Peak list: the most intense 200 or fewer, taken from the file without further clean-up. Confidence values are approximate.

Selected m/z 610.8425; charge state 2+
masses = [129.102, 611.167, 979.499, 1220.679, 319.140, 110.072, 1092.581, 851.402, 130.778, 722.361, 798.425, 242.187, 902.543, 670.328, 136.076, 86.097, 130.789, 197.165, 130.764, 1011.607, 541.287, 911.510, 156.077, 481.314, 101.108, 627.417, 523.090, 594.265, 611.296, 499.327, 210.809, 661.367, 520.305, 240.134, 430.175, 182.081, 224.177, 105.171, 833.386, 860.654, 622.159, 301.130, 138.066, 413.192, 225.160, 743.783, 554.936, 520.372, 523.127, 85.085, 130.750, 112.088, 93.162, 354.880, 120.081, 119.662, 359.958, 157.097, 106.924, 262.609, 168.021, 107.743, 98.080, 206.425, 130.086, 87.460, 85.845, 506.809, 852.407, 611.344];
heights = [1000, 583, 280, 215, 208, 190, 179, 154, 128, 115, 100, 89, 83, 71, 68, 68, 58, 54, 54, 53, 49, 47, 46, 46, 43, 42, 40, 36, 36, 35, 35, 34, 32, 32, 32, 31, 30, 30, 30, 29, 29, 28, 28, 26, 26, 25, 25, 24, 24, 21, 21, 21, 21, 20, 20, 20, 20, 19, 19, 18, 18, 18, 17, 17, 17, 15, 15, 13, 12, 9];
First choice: KLKEKFQHY
Posterior probability: 0.99
Alternatives: -
Formula: C58H89N15O14; Bond coverage: 7 of 8; Protein match: DDB1- and CUL4-associated factor 13 (DCAF13, Q9NV06); Residues: 376-384; Measured neutral mass: 1219.670 Da; Order not shown by the fragments: F6-Q7
Assignments: 86.097 (imm L/I), 101.108 (a_1+), 110.072 (imm H), 120.081 (imm F), 136.076 (imm Y), 182.081 (y_1+), 224.177 (b_2-H2O+), 225.160 (b_2-NH3+), 242.187 (b_2+), 301.130 (y_2-H2O+), 319.140 (y_2+), 413.192 (int. FQH), 430.175 (y_3-NH3+), 481.314 (b_4-H2O+), 499.327 (b_4+), 520.305 (b_8++), 541.287 (int. KFQH), 594.265 (y_4+), 627.417 (b_5+), 722.361 (y_5+), 833.386 (y_6-H2O+), 851.402 (y_6+), 852.407 (y_6+ iso1), 902.543 (b_7+), 979.499 (y_7+), 1092.581 (y_8+), 1220.679 (precursor+)

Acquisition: The specimen is from Homo sapiens. Sample details: material: leukemic blasts; clinical group: acute myeloid leukemia; extract: MHC class I peptides. The workflow contained no protease digestion step. The spectra were recorded on Q Exactive HF.